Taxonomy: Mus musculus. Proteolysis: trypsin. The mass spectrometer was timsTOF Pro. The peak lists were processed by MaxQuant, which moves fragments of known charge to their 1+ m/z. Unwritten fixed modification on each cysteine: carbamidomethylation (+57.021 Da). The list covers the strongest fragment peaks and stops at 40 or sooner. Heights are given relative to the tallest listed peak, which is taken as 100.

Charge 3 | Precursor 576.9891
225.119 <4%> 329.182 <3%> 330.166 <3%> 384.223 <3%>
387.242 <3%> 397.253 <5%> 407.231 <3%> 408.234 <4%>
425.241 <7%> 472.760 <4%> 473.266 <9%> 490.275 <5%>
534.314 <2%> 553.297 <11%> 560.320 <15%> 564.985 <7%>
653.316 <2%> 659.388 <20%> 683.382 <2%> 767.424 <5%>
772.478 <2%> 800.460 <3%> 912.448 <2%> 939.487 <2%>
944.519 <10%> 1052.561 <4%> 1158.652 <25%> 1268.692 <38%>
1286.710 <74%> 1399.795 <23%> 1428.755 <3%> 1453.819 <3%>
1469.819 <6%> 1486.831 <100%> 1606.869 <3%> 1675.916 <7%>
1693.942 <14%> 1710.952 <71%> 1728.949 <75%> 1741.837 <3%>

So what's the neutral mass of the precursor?
The value is 1727.945 Da, the product of (m/z − 1.00728) and 3.

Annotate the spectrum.
397.25: y_3 +IHK
560.32: y_4 +Y
659.39: y_5 +V
772.48: y_6 +I
944.52: y_8 +GD
472.76: y_8 2+
1158.65: y_9 +K(hib)
1286.71: y_10 +Q
1399.80: y_11 +L
1486.83: y_12 +S
800.46: y_13 2+ +L
330.17: b_3 +ELS
1268.69: y_10-H2O
425.24: b_4-H2O
553.30: b_5-H2O
767.42: b_6-H2O
384.22: b_6-H2O 2+
939.49: b_8-H2O
1052.56: b_9-H2O
1428.76: b_12-NH3
1728.95: p
329.18: int SLQ

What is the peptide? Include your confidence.
ELSLQK(hib)GDIVYIHK
P(correct): 90%

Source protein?
Vinexin (Sorbs3, Q9R1Z8), residues 462 to 475.

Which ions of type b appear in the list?
b3.

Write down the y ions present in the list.
y3, y4, y5, y6, y8, y9, y10, y11, y12 and y13.

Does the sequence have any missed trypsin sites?
Missed sites: 0.